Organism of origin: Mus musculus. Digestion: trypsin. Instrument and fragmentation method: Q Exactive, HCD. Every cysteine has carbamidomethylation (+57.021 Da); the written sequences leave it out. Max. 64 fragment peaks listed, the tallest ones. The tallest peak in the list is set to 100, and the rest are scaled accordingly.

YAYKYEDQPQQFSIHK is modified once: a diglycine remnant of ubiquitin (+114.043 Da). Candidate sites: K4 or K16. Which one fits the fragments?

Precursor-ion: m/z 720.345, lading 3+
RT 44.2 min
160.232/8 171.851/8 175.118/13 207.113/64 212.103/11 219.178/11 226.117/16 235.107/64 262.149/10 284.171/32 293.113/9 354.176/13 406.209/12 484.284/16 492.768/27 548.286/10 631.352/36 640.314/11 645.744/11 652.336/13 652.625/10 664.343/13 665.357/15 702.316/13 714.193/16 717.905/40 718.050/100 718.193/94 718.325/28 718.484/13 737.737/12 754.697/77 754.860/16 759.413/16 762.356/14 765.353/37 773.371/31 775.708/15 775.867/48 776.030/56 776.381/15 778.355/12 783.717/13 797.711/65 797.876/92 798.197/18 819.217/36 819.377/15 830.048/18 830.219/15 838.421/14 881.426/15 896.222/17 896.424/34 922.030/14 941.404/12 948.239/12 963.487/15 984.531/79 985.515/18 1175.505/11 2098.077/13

Judged by y2 at 284.171, y5 at 631.352 and y8 at 984.531, the fit is to K4 and not to K16. Modification site K4, peptide YAYK(gg)YEDQPQQFSIHK.

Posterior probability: 0.99
Peaks accounted for: 207.113 -> a2 | 235.107 -> b2 | 284.171 -> y2 | 354.176 -> int(QPQ) | 484.284 -> y4 | 492.768 -> y8++ | 548.286 -> y9-NH3++ | 631.352 -> y5 | 640.314 -> b4 | 759.413 -> y6 | 881.426 -> y13++ | 984.531 -> y8 | 1175.505 -> b8